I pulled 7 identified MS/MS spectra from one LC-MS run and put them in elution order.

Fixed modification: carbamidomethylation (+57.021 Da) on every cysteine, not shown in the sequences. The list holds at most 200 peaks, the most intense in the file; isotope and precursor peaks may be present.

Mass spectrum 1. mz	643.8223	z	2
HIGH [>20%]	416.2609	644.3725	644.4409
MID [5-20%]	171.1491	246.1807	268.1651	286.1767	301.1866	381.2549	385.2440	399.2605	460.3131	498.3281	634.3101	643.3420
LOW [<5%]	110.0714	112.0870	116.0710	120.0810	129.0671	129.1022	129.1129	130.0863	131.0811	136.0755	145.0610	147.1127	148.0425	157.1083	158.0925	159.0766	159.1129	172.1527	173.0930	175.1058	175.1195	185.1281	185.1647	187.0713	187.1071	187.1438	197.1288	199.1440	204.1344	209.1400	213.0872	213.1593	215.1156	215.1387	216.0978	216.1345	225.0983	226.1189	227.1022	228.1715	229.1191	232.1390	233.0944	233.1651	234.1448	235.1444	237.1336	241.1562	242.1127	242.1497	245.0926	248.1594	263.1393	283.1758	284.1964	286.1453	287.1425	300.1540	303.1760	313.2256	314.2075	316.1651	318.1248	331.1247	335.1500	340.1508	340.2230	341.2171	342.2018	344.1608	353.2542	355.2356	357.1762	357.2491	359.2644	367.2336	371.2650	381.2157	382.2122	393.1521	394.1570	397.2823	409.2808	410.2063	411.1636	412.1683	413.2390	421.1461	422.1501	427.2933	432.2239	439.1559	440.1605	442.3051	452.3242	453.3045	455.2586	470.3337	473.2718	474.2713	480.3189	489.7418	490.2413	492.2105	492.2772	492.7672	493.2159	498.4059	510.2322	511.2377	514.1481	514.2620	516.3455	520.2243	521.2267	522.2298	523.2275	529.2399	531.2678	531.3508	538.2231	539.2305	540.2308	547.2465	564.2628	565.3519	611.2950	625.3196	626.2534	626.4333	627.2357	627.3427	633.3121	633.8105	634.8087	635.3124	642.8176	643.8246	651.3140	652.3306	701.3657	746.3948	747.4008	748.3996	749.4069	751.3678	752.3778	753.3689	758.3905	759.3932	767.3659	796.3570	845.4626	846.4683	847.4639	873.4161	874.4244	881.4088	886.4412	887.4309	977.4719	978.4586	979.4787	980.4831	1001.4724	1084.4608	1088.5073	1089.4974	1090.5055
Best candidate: VVSGADGPMPQTK
Reliability: 99%
Mass error: -2.8 ppm
Explained intensity: 10%
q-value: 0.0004
Measured neutral mass: 1285.630 Da
Specificity: one end was not made by the enzyme
Labelled peaks: y1-H2O 129.1022, y1-NH3 130.0863, y1 147.1127, a2 171.1491, a2 isotope 172.1527, b2 199.1440, y2 248.1594, b3-H2O 268.1651, b3 286.1767, y4-H2O 455.2586, y4 473.2718, y4 isotope 474.2713, precursor++ 643.8246, y6 701.3657, y7 758.3905, y7 isotope 759.3932, y8 873.4161, y8 isotope 874.4244, y10 1001.4724, y11 1088.5073

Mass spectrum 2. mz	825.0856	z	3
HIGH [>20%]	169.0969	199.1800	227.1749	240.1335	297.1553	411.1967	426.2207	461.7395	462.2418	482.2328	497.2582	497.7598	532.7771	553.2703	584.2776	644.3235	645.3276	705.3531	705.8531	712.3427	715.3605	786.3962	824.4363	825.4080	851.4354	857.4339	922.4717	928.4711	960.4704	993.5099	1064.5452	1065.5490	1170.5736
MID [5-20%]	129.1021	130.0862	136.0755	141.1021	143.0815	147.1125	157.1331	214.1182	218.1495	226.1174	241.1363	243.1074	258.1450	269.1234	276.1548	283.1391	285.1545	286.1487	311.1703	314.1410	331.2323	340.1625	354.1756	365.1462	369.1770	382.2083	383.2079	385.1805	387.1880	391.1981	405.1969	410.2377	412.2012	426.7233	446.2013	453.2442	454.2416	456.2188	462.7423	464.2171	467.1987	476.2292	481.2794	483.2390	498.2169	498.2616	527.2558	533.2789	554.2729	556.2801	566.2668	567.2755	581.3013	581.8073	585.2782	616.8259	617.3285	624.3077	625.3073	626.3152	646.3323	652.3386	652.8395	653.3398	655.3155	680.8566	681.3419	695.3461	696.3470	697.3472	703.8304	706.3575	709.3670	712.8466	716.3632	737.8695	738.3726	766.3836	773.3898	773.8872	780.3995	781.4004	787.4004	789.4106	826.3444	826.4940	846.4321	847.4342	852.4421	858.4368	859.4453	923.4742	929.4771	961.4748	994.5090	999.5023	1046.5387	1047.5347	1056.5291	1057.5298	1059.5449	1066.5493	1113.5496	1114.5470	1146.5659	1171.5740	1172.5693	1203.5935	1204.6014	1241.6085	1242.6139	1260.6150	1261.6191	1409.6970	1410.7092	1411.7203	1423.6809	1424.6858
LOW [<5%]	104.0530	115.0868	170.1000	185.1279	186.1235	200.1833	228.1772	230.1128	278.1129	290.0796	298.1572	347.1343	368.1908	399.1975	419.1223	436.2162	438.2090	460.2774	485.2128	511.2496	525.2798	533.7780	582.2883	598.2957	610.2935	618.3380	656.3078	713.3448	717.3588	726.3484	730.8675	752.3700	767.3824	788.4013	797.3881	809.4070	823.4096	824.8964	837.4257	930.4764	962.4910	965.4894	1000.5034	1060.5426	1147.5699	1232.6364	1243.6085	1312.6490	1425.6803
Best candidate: VGAGGGGGAPVAAAAPAAGGGAAAAAPAAEEK
Reliability: 99%
Mass error: -0.3 ppm
Explained intensity: 53%
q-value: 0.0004
Measured neutral mass: 2472.235 Da
Specificity: one end was not made by the enzyme
Labelled peaks: internal-AA-CO 115.0868, a2 129.1021, y1-NH3 130.0862, internal-AP-CO 141.1021, internal-AA 143.0815, y1 147.1125, internal-AP 169.0969, internal-AP isotope 170.1000, internal-AAA 214.1182, internal-GAP 226.1174, internal-AAP 240.1335, internal-AAP isotope 241.1363, internal-GAGG 243.1074, y2-H2O 258.1450, y2 276.1548, internal-GGAP 283.1391, b4 285.1545, internal-PAAG 297.1553, internal-PAAG isotope 298.1572, internal-AAAP 311.1703, internal-PAAGG 354.1756, internal-PAAE 369.1770, y3-H2O 387.1880, b6 399.1975, y3 405.1969, internal-PVAAA 410.2377, internal-PAAGGG 411.1967, internal-PAAGGG isotope 412.2012, b7-H2O 438.2090, b7 456.2188, y4 476.2292, internal-PVAAAA 481.2794, internal-PAAEE 498.2169, a9 556.2801, b9-H2O 566.2668, b9-H2O isotope 567.2755, b9 584.2776, b9 isotope 585.2782, y6-H2O 626.3152, y6 644.3235, y6 isotope 645.3276, y6 2nd isotope 646.3323, y17++ 705.3531, y17++ isotope 705.8531, y17++ 2nd isotope 706.3575, y7 715.3605, y7 isotope 716.3632, b11 780.3995, b11 isotope 781.4004, y8 786.3962, y8 isotope 787.4004, y8 2nd isotope 788.4013, b12 851.4354, b12 isotope 852.4421, y9 857.4339, y9 isotope 858.4368, y9 2nd isotope 859.4453, b13 922.4717, b13 isotope 923.4742, y10 928.4711, y10 isotope 929.4771, y10 2nd isotope 930.4764, b14 993.5099, b14 isotope 994.5090, y11 999.5023, y11 isotope 1000.5034, b15-H2O 1046.5387, b15-H2O isotope 1047.5347, y12 1056.5291, y12 isotope 1057.5298, b15 1064.5452, b15 isotope 1065.5490, b15 2nd isotope 1066.5493, y13 1113.5496, y13 isotope 1114.5470, y14 1170.5736, y14 isotope 1171.5740, y14 2nd isotope 1172.5693, b17 1232.6364, y15 1241.6085, y15 isotope 1242.6139, y15 2nd isotope 1243.6085, y16 1312.6490, y17 1409.6970, y17 isotope 1410.7092, y17 2nd isotope 1411.7203

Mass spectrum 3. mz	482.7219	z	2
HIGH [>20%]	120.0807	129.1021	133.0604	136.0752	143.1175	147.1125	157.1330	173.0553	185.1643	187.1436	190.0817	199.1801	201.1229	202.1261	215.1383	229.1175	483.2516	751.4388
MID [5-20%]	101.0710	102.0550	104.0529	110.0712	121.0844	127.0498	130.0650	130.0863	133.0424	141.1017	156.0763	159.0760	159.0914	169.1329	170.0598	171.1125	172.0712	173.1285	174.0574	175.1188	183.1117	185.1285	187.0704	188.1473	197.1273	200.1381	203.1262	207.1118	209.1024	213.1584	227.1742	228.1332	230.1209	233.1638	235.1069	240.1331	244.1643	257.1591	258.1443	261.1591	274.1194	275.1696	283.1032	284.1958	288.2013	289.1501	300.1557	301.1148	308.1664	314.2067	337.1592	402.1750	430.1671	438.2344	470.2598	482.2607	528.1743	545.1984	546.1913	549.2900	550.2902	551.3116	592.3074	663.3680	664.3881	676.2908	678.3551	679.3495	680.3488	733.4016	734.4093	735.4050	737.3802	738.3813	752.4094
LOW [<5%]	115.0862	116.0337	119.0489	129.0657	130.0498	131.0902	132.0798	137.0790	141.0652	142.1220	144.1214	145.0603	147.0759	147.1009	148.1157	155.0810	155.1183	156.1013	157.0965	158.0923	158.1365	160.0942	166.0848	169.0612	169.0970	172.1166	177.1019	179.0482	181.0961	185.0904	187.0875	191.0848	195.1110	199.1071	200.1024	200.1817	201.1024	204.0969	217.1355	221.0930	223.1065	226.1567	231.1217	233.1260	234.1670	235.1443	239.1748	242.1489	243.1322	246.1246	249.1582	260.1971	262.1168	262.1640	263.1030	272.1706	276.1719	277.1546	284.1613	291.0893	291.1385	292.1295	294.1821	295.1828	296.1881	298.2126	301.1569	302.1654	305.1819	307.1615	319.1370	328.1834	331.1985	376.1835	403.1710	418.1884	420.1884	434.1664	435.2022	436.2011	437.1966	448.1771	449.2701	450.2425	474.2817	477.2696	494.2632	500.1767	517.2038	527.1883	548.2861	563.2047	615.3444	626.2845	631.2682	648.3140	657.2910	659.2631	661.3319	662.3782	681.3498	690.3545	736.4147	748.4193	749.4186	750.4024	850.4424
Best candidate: EGNFDLVGN
Reliability: 98%
Mass error: -0.5 ppm
Explained intensity: 23%
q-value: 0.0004
Measured neutral mass: 963.429 Da
Specificity: one end was not made by the enzyme
Labelled peaks: a1 102.0550, y1-NH3 116.0337, immonium F 120.0807, immonium F isotope 121.0844, y1 133.0604, a2 159.0760, b2-H2O 169.0612, y2-H2O 172.0712, y2-NH3 173.0553, y2-NH3 isotope 174.0574, b2 187.0704, y2 190.0817, y2 isotope 191.0848, b3-H2O 283.1032, y3 289.1501, b3 301.1148, internal-GNF 319.1370, internal-DLV 328.1834, internal-FDL 376.1835, a4 420.1884, b4-H2O 430.1671, internal-GNFD 434.1664, b4 448.1771, b5-H2O 545.1984, b5 563.2047, b6-NH3 659.2631, b6 676.2908

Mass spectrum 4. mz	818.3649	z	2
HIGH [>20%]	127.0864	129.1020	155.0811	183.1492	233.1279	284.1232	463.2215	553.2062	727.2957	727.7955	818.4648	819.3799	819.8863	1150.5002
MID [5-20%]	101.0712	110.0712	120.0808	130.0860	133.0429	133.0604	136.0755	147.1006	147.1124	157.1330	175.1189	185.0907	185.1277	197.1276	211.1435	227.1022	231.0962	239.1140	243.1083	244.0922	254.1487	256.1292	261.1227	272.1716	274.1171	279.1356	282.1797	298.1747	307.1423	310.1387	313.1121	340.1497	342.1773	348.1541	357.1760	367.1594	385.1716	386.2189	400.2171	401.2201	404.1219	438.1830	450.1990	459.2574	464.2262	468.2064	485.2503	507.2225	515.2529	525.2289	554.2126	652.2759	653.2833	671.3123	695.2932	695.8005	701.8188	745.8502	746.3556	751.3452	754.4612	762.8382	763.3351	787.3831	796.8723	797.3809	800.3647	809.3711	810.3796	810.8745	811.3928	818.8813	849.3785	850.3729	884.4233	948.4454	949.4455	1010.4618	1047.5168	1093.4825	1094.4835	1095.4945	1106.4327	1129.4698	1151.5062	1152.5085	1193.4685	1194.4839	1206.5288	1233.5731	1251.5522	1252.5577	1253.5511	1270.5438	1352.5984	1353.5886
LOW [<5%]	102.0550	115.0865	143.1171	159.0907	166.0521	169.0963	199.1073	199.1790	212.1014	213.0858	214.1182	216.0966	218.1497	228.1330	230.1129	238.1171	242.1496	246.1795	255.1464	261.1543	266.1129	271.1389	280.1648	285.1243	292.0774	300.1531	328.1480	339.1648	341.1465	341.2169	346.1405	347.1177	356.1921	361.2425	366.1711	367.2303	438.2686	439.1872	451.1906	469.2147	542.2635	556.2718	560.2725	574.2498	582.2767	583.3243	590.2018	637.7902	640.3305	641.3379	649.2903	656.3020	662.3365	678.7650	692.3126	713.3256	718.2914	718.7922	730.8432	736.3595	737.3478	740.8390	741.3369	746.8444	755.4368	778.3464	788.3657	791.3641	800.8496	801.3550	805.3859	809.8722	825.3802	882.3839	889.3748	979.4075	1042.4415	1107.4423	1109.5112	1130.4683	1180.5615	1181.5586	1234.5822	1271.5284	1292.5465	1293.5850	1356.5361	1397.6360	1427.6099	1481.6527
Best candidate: GPETTGPNMVVDMCK
Reliability: 99%
Mass error: +3.1 ppm
Explained intensity: 27%
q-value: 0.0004
From protein: Elongation factor 2 (LOS1, Q9ASR1)
Protein positions: 638-652
Measured neutral mass: 1634.715 Da
Specificity: one end was not made by the enzyme
Labelled peaks: immonium E 102.0550, a2 127.0864, y1-H2O 129.1020, y1-NH3 130.0860, immonium C(cam) 133.0429, y1 147.1124, b2 155.0811, a3 256.1292, b3-H2O 266.1129, b3 284.1232, b3 isotope 285.1243, y2 307.1423, internal-PET-H2O 310.1387, internal-PET 328.1480, internal-VDM 346.1405, a4 357.1760, b4-H2O 367.1594, b4 385.1716, y3 438.1830, y3 isotope 439.1872, b5-H2O 468.2064, b6-H2O 525.2289, y4 553.2062, y4 isotope 554.2126, y5 652.2759, y5 isotope 653.2833, internal-PNMVVD 656.3020, y6 751.3452, y7 882.3839, y8-NH3 979.4075, y9 1093.4825, y9 isotope 1094.4835, y9 2nd isotope 1095.4945, y10 1150.5002, y10 isotope 1151.5062, y10 2nd isotope 1152.5085, y11 1251.5522, y11 isotope 1252.5577, y11 2nd isotope 1253.5511, y12 1352.5984, y13 1481.6527

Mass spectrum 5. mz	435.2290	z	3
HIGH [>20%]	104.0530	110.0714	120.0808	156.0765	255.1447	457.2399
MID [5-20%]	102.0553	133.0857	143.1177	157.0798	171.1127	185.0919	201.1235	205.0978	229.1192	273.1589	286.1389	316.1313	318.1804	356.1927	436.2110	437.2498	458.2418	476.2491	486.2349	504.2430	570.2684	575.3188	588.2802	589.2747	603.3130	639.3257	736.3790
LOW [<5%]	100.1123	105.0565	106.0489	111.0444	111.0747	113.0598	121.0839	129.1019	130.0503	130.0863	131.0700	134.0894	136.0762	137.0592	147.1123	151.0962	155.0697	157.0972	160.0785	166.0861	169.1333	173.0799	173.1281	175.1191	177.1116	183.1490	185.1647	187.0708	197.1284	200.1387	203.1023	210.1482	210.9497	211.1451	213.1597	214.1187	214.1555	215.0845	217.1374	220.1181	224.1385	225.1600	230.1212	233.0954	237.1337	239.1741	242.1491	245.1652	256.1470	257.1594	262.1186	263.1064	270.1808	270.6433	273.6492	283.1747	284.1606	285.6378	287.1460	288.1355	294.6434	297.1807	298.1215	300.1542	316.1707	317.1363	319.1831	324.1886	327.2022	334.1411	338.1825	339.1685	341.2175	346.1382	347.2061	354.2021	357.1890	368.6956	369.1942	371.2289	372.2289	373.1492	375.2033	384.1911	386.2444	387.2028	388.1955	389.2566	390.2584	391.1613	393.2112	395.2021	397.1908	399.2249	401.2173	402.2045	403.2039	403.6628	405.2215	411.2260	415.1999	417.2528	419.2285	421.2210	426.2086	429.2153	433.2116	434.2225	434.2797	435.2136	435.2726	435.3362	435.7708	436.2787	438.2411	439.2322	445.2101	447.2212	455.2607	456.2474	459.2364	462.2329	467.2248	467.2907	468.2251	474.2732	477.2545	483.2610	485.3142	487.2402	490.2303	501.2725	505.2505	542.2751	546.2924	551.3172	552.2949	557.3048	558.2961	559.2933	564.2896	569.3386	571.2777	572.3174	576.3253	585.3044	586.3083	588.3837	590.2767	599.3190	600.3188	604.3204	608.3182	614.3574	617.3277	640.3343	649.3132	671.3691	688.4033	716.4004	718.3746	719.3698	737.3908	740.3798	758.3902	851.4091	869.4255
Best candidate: FGIVEGLMTTVH
Reliability: 99%
Mass error: +0.7 ppm
Explained intensity: 61%
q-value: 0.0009
Measured neutral mass: 1302.665 Da
Specificity: one end was not made by the enzyme
Labelled peaks: immonium E 102.0553, immonium M 104.0530, immonium M isotope 105.0565, immonium H 110.0714, immonium H isotope 111.0747, immonium F 120.0808, immonium F isotope 121.0839, internal-GI-CO 143.1177, y1 156.0765, y1 isotope 157.0798, internal-GI 171.1127, internal-TV-CO 173.1281, internal-TT-H2O 185.0919, internal-IV-CO 185.1647, internal-EG 187.0708, internal-TV 201.1235, internal-TT 203.1023, b2 205.0978, internal-IV 213.1597, internal-MT-H2O 215.0845, y4-H2O++ 220.1181, internal-VE 229.1192, internal-VE isotope 230.1212, internal-MT 233.0954, y2-H2O 237.1337, y2 255.1447, y2 isotope 256.1470, internal-GIV 270.1808, y5-H2O++ 285.6378, internal-VEG 286.1389, y5++ 294.6434, internal-EGL 300.1542, internal-MTT-H2O 316.1313, internal-MTT-H2O isotope 317.1363, b3 318.1804, b3 isotope 319.1831, internal-MTT 334.1411, y3-H2O 338.1825, y3 356.1927, a4 389.2566, a4 isotope 390.2584, internal-GIVE 399.2249, b4 417.2528, internal-MTTV 433.2116, y4-H2O 439.2322, y4 457.2399, y4 isotope 458.2418, b5 546.2924, y5-H2O 570.2684, a6 575.3188, a6 isotope 576.3253, b6-H2O 585.3044, y5 588.2802, b6 603.3130, b6 isotope 604.3204, a7 688.4033, b7 716.4004, y7-H2O 740.3798, y7 758.3902, y8-H2O 869.4255

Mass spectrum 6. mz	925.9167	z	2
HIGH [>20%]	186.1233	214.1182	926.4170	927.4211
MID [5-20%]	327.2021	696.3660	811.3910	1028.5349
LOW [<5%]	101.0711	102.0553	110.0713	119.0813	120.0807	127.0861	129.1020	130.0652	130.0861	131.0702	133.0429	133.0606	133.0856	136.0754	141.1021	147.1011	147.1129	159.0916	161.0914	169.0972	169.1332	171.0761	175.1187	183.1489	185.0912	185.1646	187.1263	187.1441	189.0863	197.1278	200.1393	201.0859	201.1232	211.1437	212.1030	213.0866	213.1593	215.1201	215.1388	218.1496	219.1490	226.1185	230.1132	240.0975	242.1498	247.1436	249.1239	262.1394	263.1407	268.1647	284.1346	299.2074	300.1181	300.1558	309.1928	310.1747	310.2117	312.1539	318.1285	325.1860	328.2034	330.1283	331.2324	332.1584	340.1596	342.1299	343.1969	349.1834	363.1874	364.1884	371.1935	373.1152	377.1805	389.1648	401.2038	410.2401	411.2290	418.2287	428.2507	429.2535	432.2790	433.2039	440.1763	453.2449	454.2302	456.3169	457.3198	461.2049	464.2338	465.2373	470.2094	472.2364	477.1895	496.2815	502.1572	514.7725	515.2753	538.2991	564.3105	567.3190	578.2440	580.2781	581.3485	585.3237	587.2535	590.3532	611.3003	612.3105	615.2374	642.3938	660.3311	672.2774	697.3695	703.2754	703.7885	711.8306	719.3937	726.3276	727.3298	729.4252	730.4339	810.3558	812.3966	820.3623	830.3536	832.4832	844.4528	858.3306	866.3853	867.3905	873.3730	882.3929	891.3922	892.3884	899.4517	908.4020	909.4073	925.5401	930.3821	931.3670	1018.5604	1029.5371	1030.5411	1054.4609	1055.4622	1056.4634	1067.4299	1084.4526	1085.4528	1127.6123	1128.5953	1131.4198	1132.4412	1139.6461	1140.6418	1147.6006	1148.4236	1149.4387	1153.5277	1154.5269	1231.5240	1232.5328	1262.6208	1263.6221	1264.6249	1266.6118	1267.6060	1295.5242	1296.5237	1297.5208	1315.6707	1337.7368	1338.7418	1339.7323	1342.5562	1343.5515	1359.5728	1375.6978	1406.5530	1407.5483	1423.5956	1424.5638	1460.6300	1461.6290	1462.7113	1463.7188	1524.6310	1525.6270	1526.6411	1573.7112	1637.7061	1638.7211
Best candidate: NVLTQFW[Dioxidation]GM[Oxidation]DFTTDK
Reliability: 90%
Mass error: -0.2 ppm
Explained intensity: 30%
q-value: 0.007
From protein: Small ribosomal subunit protein eS1y (RPS3AB, Q42262)
Protein positions: 95-109
Measured neutral mass: 1849.819 Da
Labelled peaks: immonium Q 101.0711, immonium F 120.0807, y1-H2O 129.1020, y1-NH3 130.0861, y1 147.1129, immonium W 159.0916, a2 186.1233, a2 isotope 187.1263, b2 214.1182, b2 isotope 215.1201, y2 262.1394, y2 isotope 263.1407, a3 299.2074, internal-TTD-H2O 300.1181, b3-H2O 309.1928, b3-NH3 310.1747, internal-TTD 318.1285, internal-LTQ-H2O 325.1860, b3 327.2021, b3 isotope 328.2034, internal-LTQ 343.1969, y3 363.1874, y3 isotope 364.1884, internal-TQF 377.1805, b4-H2O 410.2401, b4 428.2507, b4 isotope 429.2535, y4 464.2338, y4 isotope 465.2373, b5-H2O 538.2991, y5 611.3003, y11-NH3++ 703.7885, y6 726.3276, y6 isotope 727.3298, y13-H2O++ 810.3558, y8-CH4SO 866.3853, y8-CH4SO isotope 867.3905, y7 873.3730, y8 930.3821, y9-CH4SO 1084.4526, y9-CH4SO isotope 1085.4528, y9-NH3 1131.4198, y10-CH4SO 1231.5240, y10-CH4SO isotope 1232.5328, y10 1295.5242, y10 isotope 1296.5237, y10 2nd isotope 1297.5208, y11-NH3 1406.5530, y11-NH3 isotope 1407.5483, y11 1423.5956, y12-CH4SO 1460.6300, y12-CH4SO isotope 1461.6290, y12 1524.6310, y12 isotope 1525.6270, y12 2nd isotope 1526.6411, y13-CH4SO 1573.7112, y13 1637.7061, y13 isotope 1638.7211

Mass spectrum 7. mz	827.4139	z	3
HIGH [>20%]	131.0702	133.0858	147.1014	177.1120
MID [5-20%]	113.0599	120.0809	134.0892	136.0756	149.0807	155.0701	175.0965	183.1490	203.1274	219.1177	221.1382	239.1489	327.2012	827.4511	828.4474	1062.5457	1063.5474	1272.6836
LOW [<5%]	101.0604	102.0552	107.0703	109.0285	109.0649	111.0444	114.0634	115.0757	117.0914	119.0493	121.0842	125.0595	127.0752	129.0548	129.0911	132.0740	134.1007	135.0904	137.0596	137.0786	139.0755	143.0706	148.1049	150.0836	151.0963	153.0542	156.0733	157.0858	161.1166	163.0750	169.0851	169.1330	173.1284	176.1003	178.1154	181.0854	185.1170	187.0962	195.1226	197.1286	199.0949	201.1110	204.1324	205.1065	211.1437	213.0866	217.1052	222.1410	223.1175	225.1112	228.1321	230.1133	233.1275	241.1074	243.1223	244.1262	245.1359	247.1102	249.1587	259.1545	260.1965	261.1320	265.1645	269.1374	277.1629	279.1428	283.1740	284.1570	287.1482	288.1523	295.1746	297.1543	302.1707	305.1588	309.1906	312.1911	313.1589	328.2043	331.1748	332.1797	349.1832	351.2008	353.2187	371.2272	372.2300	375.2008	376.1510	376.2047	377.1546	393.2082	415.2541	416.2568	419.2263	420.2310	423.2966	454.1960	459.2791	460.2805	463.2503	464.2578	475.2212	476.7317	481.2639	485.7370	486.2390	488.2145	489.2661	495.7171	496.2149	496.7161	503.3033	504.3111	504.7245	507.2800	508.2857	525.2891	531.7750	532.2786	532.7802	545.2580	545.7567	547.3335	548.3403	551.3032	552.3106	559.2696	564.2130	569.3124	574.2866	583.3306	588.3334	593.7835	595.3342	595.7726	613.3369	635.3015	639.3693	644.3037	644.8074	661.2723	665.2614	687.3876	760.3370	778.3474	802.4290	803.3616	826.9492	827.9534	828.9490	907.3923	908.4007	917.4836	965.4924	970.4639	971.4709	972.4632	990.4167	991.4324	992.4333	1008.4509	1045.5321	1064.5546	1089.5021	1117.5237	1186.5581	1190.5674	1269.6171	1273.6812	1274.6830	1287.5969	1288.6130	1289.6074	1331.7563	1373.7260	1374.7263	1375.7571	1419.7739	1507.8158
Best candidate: M[Oxidation]VEGMTLETVTPIPYDVVNDLK
Reliability: 85%
Mass error: -1.1 ppm
Explained intensity: 13%
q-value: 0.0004
Measured neutral mass: 2479.220 Da
Specificity: one end was not made by the enzyme
Labelled peaks: immonium E 102.0552, immonium Y 136.0756, immonium Y isotope 137.0786, a2 219.1177, y4++ 245.1359, b2 247.1102, y2 260.1965, b3 376.1510, b3 isotope 377.1546, y7-NH3++ 393.2082, y4 489.2661, y9++ 531.7750, y9++ isotope 532.2786, y9++ 2nd isotope 532.7802, b5 564.2130, y5 588.3334, b6 665.2614, b7-H2O 760.3370, b7 778.3474, y7 802.4290, b8 907.3923, b8 isotope 908.4007, y8 965.4924, b9-H2O 990.4167, y9 1062.5457, y9 isotope 1063.5474, y9 2nd isotope 1064.5546, b10-H2O 1089.5021, y11 1272.6836, y11 isotope 1273.6812, y11 2nd isotope 1274.6830, b12-H2O 1287.5969, y12 1373.7260, y12 isotope 1374.7263

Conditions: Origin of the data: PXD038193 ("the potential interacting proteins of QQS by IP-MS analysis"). Source species: Arabidopsis thaliana. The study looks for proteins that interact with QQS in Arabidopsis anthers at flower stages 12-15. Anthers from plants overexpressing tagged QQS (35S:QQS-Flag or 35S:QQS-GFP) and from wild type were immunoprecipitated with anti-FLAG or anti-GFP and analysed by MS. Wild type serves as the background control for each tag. The sample: material: anthers; time: flower stage 12-15; genotype: QQS overexpression (35S:QQS-GFP); extract: anti-GFP immunoprecipitation. Cleavage enzyme: trypsin. Precursors were fragmented using HCD; instrument: LTQ.